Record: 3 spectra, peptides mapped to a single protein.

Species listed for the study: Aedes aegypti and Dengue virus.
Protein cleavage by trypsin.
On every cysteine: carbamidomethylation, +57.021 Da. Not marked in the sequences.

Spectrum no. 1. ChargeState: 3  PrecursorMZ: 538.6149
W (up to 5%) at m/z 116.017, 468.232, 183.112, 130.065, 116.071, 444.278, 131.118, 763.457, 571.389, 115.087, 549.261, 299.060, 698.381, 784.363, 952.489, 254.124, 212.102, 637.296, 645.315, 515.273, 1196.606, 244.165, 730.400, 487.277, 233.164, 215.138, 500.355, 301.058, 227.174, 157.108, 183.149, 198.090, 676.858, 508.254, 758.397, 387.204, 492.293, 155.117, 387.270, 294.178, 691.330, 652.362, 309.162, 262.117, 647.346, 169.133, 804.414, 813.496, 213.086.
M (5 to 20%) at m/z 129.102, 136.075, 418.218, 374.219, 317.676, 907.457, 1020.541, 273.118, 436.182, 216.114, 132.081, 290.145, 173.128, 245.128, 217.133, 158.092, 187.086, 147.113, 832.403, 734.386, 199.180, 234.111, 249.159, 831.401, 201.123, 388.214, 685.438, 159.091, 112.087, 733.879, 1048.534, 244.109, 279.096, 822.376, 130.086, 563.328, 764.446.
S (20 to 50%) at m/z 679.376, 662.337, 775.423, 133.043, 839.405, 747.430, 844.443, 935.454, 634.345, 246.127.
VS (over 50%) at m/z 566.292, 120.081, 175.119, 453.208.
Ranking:
* FNRPFLCILYDR 0.99
Assigned peaks: {"112.087": "immonium R-NH3", "120.081": "immonium F", "133.043": "immonium C(cam)", "136.075": "immonium Y", "157.108": "y1-H2O", "158.092": "y1-NH3", "175.119": "y1", "199.180": "IL-CO internal", "217.133": "PF-CO internal", "227.174": "IL internal", "244.109": "b2-H2O", "245.128": "PF internal", "262.117": "b2", "273.118": "y2-NH3", "279.096": "YD internal", "290.145": "y2", "387.204": "LCI internal", "388.214": "b6 2+", "418.218": "b3", "436.182": "y3-NH3", "453.208": "y3", "468.232": "b7 2+", "487.277": "a4", "515.273": "b4", "549.261": "y4-NH3", "566.292": "y4", "634.345": "a5", "645.315": "b5-NH3", "662.337": "b5", "676.858": "y10 2+", "679.376": "y5", "733.879": "y11 2+", "734.386": "y11 2+ M+1", "747.430": "a6", "758.397": "b6-NH3", "775.423": "b6", "822.376": "y6-NH3", "839.405": "y6", "907.457": "a7", "935.454": "b7", "952.489": "y7", "1020.541": "a8", "1048.534": "b8", "1196.606": "y9"}

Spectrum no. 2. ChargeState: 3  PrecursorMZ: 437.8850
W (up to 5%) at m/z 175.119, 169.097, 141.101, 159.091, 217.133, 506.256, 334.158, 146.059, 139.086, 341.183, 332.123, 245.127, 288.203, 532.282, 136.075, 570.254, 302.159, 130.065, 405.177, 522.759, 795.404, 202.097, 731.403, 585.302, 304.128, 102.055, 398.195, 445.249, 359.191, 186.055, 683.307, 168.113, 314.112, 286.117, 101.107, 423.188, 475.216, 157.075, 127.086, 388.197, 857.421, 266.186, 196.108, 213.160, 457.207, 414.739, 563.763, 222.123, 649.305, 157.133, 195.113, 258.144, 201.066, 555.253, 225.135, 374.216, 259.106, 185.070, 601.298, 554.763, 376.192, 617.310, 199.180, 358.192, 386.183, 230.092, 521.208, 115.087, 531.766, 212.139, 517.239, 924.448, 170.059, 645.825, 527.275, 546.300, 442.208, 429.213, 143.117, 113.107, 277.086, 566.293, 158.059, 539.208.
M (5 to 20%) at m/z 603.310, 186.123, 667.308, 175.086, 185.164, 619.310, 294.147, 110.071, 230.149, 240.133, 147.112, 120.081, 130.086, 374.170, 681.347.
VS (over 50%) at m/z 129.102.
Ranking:
* GKW[Oxidation]EKPFEM[Oxidation]K 0.90
Assigned peaks: {"101.107": "immonium K", "102.055": "immonium E", "120.081": "immonium F", "129.102": "y1-H2O", "130.086": "y1-NH3", "147.112": "y1", "159.091": "immonium W", "168.113": "b2-H2O", "169.097": "b2-NH3", "186.123": "b2", "230.149": "y2-CH4SO", "294.147": "y2", "302.159": "y5-CH4SO 2+", "334.158": "y5 2+", "359.191": "y3-CH4SO", "374.170": "PFE internal", "388.197": "b3", "405.177": "y3-H2O", "423.188": "y3", "506.256": "y4-CH4SO", "517.239": "b4", "531.766": "y8-CH4SO 2+", "554.763": "y8-H2O 2+", "555.253": "y8-NH3 2+", "563.763": "y8 2+", "570.254": "y4", "603.310": "y5-CH4SO", "649.305": "y5-H2O", "667.308": "y5", "731.403": "y6-CH4SO", "795.404": "y6", "924.448": "y7"}

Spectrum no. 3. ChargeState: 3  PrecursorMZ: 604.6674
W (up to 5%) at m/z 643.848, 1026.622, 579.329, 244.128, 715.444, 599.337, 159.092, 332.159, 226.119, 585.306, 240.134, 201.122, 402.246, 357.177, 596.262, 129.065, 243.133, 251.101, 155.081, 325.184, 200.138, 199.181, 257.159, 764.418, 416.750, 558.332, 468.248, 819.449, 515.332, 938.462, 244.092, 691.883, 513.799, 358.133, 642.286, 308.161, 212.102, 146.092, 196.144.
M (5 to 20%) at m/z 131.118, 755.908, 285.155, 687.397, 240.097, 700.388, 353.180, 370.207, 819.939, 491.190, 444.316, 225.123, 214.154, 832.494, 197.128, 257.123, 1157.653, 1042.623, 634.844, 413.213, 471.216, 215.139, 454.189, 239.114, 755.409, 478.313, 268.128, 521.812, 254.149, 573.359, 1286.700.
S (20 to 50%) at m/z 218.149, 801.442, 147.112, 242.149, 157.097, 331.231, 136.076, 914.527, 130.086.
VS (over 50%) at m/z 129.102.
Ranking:
* [Carbamyl]-LQQLEDKLNNELLAK 0.85
Assigned peaks: {"129.102": "a1", "130.086": "y1-NH3", "147.112": "y1", "157.097": "b1", "200.138": "y2-H2O", "201.122": "y2-NH3", "214.154": "QL-CO internal", "215.139": "LE-CO internal", "218.149": "y2", "225.123": "LE-H2O internal", "242.149": "QL internal", "243.133": "LE internal", "244.092": "NE internal", "244.128": "DK internal", "257.123": "QQ internal", "257.159": "a2", "268.128": "b2-NH3", "285.155": "b2", "331.231": "y3", "357.177": "NEL internal", "358.133": "NNE internal", "370.207": "QQL internal", "413.213": "b3", "444.316": "y4", "471.216": "LNNE internal", "521.812": "y9 2+", "573.359": "y5", "579.329": "y10 2+", "634.844": "y11-H2O 2+", "643.848": "y11 2+", "687.397": "y6", "691.883": "y12-NH3 2+", "700.388": "y12 2+", "755.409": "y13-H2O 2+", "755.908": "y13-NH3 2+", "764.418": "y13 2+", "801.442": "y7", "819.449": "y14-H2O 2+", "819.939": "y14-NH3 2+", "914.527": "y8", "1042.623": "y9", "1157.653": "y10", "1286.700": "y11"}

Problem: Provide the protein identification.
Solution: Alpha-1-antiproteinase (SERPINA1, P34955, Bos taurus).

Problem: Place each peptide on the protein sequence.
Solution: GKWEKPFEMK (214-223), LQQLEDKLNNELLAK (282-296), FNRPFLCILYDR (388-399).

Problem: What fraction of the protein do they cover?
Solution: A total of 37 of 416 residues (9%).